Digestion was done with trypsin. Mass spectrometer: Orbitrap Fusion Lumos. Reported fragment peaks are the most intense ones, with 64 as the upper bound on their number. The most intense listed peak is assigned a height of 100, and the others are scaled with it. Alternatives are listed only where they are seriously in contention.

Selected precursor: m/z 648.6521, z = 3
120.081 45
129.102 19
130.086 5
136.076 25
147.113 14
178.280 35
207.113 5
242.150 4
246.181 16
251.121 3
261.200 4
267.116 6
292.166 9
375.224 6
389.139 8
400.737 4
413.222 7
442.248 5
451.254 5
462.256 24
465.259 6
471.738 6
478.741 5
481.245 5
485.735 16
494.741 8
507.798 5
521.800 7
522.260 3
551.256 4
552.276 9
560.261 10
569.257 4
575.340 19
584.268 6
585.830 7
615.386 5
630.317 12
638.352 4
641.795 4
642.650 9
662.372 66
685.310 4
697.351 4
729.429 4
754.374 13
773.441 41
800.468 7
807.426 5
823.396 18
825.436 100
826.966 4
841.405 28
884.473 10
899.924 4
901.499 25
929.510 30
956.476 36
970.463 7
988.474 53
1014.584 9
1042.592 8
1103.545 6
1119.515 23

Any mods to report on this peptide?
None to report.

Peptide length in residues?
17 residues long.

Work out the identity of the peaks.
120.081 is immonium F, 129.102 is y_1-H2O+, 130.086 is y_1-NH3+, 136.076 is immonium Y, 147.113 is y_1+, 246.181 is y_2+, 375.224 is y_3+, 413.222 is y_7++, 462.256 is y_4+, 478.741 is y_8++, 485.735 is b_9-H2O++, 494.741 is b_9++, 551.256 is b_10-H2O++, 552.276 is y_9++, 560.261 is b_10++, 569.257 is internal-PNDEL, 575.340 is y_5+, 584.268 is b_5+, 641.795 is b_11++, 642.650 is p-H2O+++, 662.372 is y_6+, 685.310 is b_12++, 697.351 is b_6+, 754.374 is b_7+, 807.426 is y_7-H2O+, 823.396 is b_8-H2O+, 825.436 is y_7+, 841.405 is b_8+, 956.476 is y_8+, 970.463 is b_9-H2O+, 988.474 is b_9+, 1103.545 is y_9+, 1119.515 is b_10+

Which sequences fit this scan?
1) KPNDELGSFMYSLSEVK (0.99)

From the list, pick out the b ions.
b5, b6, b7, b8, b9, b10, b11 and b12.